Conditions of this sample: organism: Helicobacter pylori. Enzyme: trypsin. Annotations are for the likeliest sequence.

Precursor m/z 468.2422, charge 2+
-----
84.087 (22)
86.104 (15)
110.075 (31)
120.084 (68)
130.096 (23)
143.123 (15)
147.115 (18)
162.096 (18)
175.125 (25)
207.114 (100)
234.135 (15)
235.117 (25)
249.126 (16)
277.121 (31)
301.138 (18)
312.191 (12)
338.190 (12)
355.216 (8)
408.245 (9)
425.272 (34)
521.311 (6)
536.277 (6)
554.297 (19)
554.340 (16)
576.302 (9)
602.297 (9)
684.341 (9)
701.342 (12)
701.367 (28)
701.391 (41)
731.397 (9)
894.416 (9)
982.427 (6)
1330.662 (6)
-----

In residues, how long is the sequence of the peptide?
7 residues.

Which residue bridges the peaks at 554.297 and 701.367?
Observed difference: 147.070. Matching residue: phenylalanine (F). Residue mass: 147.068.

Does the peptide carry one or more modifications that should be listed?
Modifications to report: none.

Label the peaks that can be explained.
y1 +R (175.125), y2 +H (312.191), y3 +I (425.272), y4 +E (554.297), y5 +F (701.367), b2 +SF (235.117), y3-NH3 (408.245), y4-H2O (536.277), y5-NH3 (684.341), a2 (207.114), imm. H (110.075), imm. F (120.084)

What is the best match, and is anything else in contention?
SFFEIHR (0.99)

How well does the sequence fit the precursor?
The calculated m/z is 468.2403, so the error is +4.0 ppm.